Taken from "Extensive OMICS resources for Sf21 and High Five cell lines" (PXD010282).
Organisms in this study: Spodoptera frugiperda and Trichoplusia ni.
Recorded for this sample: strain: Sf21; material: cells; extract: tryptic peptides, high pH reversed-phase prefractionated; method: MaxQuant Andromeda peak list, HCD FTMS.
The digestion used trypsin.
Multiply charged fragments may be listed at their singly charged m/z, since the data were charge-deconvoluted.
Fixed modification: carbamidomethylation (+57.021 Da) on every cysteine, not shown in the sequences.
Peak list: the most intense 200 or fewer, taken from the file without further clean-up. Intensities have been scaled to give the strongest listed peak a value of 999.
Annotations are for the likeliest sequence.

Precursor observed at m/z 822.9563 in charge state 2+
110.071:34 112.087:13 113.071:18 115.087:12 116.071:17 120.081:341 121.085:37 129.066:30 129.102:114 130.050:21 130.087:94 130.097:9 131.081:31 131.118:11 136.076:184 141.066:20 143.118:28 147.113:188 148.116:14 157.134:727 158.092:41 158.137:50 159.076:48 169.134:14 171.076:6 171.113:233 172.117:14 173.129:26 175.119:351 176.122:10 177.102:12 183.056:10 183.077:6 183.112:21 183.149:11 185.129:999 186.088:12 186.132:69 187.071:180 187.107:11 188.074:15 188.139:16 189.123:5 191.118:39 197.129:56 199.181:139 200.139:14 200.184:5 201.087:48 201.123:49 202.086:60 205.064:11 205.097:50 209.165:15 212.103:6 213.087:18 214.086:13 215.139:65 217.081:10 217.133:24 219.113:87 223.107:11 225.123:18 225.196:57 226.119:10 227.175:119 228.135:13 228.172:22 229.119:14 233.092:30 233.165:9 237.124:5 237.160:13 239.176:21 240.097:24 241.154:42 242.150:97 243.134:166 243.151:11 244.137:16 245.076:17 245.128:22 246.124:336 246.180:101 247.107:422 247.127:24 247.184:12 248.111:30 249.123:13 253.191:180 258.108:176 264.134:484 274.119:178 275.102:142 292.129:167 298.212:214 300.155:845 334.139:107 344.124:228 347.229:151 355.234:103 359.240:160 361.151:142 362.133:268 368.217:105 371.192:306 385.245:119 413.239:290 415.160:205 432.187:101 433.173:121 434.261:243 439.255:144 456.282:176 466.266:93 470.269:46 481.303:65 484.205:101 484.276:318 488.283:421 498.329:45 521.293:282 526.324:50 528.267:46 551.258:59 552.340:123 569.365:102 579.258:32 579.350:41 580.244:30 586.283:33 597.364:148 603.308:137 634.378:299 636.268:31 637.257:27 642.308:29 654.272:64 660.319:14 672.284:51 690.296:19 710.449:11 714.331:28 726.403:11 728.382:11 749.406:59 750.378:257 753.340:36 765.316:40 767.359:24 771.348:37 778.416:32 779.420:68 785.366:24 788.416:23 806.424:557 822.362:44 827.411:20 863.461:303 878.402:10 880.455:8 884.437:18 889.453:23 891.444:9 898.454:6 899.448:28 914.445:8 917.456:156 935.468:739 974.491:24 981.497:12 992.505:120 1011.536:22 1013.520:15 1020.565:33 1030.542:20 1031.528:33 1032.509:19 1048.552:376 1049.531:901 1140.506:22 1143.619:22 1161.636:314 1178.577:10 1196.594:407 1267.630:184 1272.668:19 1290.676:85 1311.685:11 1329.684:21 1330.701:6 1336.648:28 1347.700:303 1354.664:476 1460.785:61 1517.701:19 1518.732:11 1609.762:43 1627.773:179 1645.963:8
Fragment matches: y1 at 147.113, y2 at 246.180, y3 at 347.229, y4 at 434.261, y5 at 521.293, y6 at 634.378, y7 at 749.406, y8 at 806.424, y9 at 935.468, y10 at 1048.552, y11 at 1161.636, y12 at 1290.676, y13 at 1347.700, y14 at 1460.785, b2 at 185.129, b3 at 298.212, b4 at 355.234, b5 at 484.276, b6 at 597.364, b7 at 710.449, b10 at 1011.536, y1-18 at 129.102, y1-17 at 130.087, y2-18 at 228.172, y8-18 at 788.416, y9-18 at 917.456, y10-18 at 1030.542, y10-17 at 1031.528, y11-18 at 1143.619, y12-18 at 1272.668, y13-18 at 1329.684, b5-18 at 466.266, b6-18 at 579.350, a2 at 157.134, a5 at 456.282, a6 at 569.365, LGE internal at 300.155, LLGE internal at 413.239, y1 isotope at 148.116, a2 isotope at 158.137, b2 isotope at 186.132, y2 isotope at 247.184
Suggested sequence: ALLGELIEGDLSSTVK
Confidence: 99%
Error: -0.1 ppm; Share of listed intensity explained: 41%; Backbone bonds with an ion: 14 of 15; Neutral mass: 1643.898 Da